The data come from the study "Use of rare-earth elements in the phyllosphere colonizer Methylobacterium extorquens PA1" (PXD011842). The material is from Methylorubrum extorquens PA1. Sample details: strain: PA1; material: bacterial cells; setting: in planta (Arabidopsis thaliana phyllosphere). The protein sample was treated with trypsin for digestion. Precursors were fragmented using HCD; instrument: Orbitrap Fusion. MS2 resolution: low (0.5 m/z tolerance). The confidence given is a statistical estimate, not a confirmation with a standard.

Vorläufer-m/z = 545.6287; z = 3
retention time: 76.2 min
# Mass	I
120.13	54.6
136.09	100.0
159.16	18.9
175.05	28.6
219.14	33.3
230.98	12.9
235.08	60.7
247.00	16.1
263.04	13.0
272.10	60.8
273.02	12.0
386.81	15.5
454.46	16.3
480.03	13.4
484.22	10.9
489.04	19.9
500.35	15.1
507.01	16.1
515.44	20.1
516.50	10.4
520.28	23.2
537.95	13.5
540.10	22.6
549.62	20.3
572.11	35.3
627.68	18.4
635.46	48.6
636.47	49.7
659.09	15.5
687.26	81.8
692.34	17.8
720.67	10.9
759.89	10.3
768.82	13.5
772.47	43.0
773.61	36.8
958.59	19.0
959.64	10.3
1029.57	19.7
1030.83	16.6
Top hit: VYTELAWHSLFIR [99%]
Mods: none; Chemical formula: C79H115N19O19; Error: +1.6 ppm; Species: Methylorubrum extorquens; Precursor neutral mass: 1633.864 Da
Peak labels:
175.05 y1 +R
635.46 y5
772.47 y6 +H
386.81 y6(2+)
958.59 y7 +W
480.03 y7(2+)
1029.57 y8 +A
515.44 y8(2+)
572.11 y9(2+) +L
636.47 y10(2+) +E
687.26 y11(2+) +T
768.82 y12(2+) +Y
263.04 b2 +VY
235.08 a2
759.89 y12-NH3(2+) or y12-H2O(2+)
120.13 immonium F
136.09 immonium Y
159.16 immonium W
959.64 y7 iso1